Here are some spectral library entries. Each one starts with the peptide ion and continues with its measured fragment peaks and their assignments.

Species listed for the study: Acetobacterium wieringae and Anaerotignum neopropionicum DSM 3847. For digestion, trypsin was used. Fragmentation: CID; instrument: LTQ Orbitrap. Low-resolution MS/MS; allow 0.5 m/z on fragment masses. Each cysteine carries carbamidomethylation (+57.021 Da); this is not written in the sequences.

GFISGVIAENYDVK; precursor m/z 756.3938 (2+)
341.4	7	?
361.3	17	y3
385.0	5	?
413.1	5	?
454.3	9	?
510.1	8	?
516.2	5	?
524.4	13	y4
527.3	15	?
533.3	16	a6
543.4	19	?
551.0	5	?
561.2	21	b6
561.8	5	?
572.1	5	?
591.1	5	?
602.2	5	?
603.5	10	?
608.3	5	?
624.6	7	?
637.7	5	?
638.3	27	y5
646.1	9	?
654.3	18	y12++
656.3	10	b7-H2O
674.2	65	b7
675.0	5	?
680.1	7	?
681.3	15	?
690.9	8	?
692.7	5	?
703.3	9	?
711.0	5	?
726.2	10	?
727.4	6	?
736.3	5	?
737.2	5	?
738.3	46	?
739.5	12	?
745.4	44	b8
746.6	21	b8 iso1
747.4	16	?
748.0	7	?
767.4	10	y6
821.3	6	y7-NH3
838.5	100	y7
844.3	6	?
870.0	8	?
874.2	26	b9
933.7	7	?
951.6	84	y8
969.1	7	?
971.4	6	b10-NH3
988.4	15	b10
1019.7	7	?
1050.4	5	y9
1107.3	24	y10
1134.2	9	?
1151.1	19	?
1155.4	5	?
1194.5	32	y11
1266.4	11	b12
1348.4	13	b13-NH3
1365.4	45	b13
Confidence: secure

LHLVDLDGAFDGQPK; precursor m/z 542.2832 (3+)
226.6	4	?
229.1	3	?
244.2	12	y2
248.1	4	?
249.2	6	?
279.9	3	?
295.2	5	?
328.6	5	?
329.4	4	?
332.5	4	?
345.4	4	?
346.3	17	?
374.2	3	?
377.2	6	?
383.3	3	?
393.2	3	?
411.2	3	?
429.4	14	y4
436.2	5	?
444.7	22	?
453.8	17	?
458.9	26	b9-H2O++ or y9-H2O++
467.8	20	y9++ or b9++
477.7	5	?
486.2	5	?
492.2	4	?
498.3	6	?
498.9	3	?
506.5	10	?
512.4	4	?
514.1	3	?
514.8	5	?
518.7	7	?
523.3	9	?
524.3	45	y10++
525.3	7	?
526.5	17	?
527.5	17	?
528.6	5	?
530.3	11	?
532.8	23	?
598.2	10	?
598.8	13	b11++
620.2	3	?
658.1	3	?
673.7	4	?
678.9	3	?
682.5	9	b13-H2O++
691.3	100	?
692.1	4	?
706.1	5	?
723.4	3	?
735.5	4	?
739.3	5	?
803.8	3	?
805.9	4	?
837.7	4	?
863.4	3	b8
874.3	5	?
916.4	6	?
934.1	12	?
934.9	6	?
968.5	3	?
969.4	4	?
Confidence: probable

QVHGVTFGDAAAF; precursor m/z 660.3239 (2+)
237.1	6	y2
272.2	4	?
289.3	8	?
365.1	3	b3
431.3	4	?
492.9	4	?
497.7	7	?
506.9	14	b10++
519.0	6	?
520.1	3	?
521.2	12	b5
524.6	3	?
527.6	3	?
528.5	14	?
533.2	17	y6-H2O
533.8	6	?
542.4	48	b11++
543.3	3	?
545.4	5	?
555.1	15	?
558.1	3	?
559.8	8	?
564.0	24	?
568.6	41	?
569.3	11	?
577.9	100	b12++
598.6	3	?
599.5	12	?
616.6	4	?
637.4	4	?
641.5	3	?
642.3	23	?
648.6	4	?
650.3	4	?
651.3	40	parent-H2O++
673.3	3	?
698.2	4	y7
711.5	3	?
712.4	4	?
734.2	4	?
738.8	3	?
760.7	6	?
761.7	3	?
769.5	8	b7
771.1	7	?
777.2	18	?
783.4	7	?
798.6	10	?
799.3	8	y8
808.5	5	b8-H2O
855.9	3	?
878.8	5	?
881.3	3	?
901.9	3	?
941.6	10	b9
947.1	3	?
955.3	5	y10
995.3	4	?
996.6	4	?
1012.5	13	b10
1055.8	3	?
1065.4	3	?
1066.4	10	b11-NH3
1083.4	31	b11
Confidence: secure

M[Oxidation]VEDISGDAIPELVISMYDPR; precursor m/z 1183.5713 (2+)
491.3	7	b4
589.3	5	?
601.1	3	?
604.0	8	?
681.5	4	?
767.6	5	?
768.3	16	y6
769.7	4	?
801.2	2	?
826.6	6	?
860.1	3	?
869.4	2	?
870.1	2	?
875.5	10	?
881.3	9	y7
882.4	6	y7 iso1
887.1	3	?
898.3	2	?
916.3	5	b9-H2O
922.6	5	?
930.9	6	?
934.6	8	b9
956.6	6	?
965.4	10	?
980.4	3	y8
981.6	3	?
983.3	4	?
1001.9	4	?
1011.3	3	?
1012.4	2	?
1019.0	4	?
1024.6	2	?
1029.3	17	b10-H2O
1047.0	34	?
1047.6	25	b10
1048.2	2	?
1091.2	3	?
1097.1	3	?
1146.5	4	?
1147.2	3	?
1151.8	5	?
1153.0	4	?
1165.6	2	?
1319.6	100	y11
1320.6	35	y11 iso1
1350.5	3	?
1368.1	4	?
1386.4	9	b13
1432.5	3	?
1433.1	3	?
1439.7	4	?
1466.9	3	?
1485.4	11	b14
1486.3	5	b14 iso1
1503.8	2	y13
1504.9	2	y13 iso1
1512.1	2	?
1598.4	9	?
1599.5	7	?
1675.9	7	y15
1763.2	13	?
1798.5	2	?
1848.7	4	?
1915.9	2	?
Confidence: secure

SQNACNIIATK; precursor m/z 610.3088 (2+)
198.4	5	?
216.1	11	b2
247.9	6	?
267.1	6	?
319.2	16	y3
341.5	9	?
355.1	20	?
383.3	6	b4-H2O
401.0	7	?
432.3	15	y4
448.2	6	?
448.9	6	?
502.7	8	?
504.3	7	?
516.5	5	?
535.9	21	?
575.3	8	?
577.2	12	?
578.2	25	?
580.1	8	?
583.8	26	?
588.6	7	?
592.0	15	?
592.9	29	?
594.1	8	?
598.3	7	?
601.2	83	parent-H2O++
602.0	18	?
656.1	12	?
659.5	8	y6
674.8	5	?
689.8	6	?
711.7	7	?
712.5	18	?
729.1	5	?
730.0	7	?
730.8	6	?
739.1	9	?
748.0	29	?
749.1	6	?
770.3	5	b7-H2O
771.4	14	b7-NH3
776.5	6	?
788.4	8	b7
803.6	7	?
805.0	7	?
812.5	6	?
819.4	28	y7
840.4	26	?
841.6	19	?
877.4	9	?
878.5	15	?
884.2	20	?
890.4	35	y8
900.8	8	?
901.4	7	b8
943.4	5	?
955.4	5	b9-NH3
972.6	5	?
1003.8	8	?
1004.5	100	y9
1055.4	5	b10-H2O
1072.5	6	?
1073.3	6	?
Confidence: secure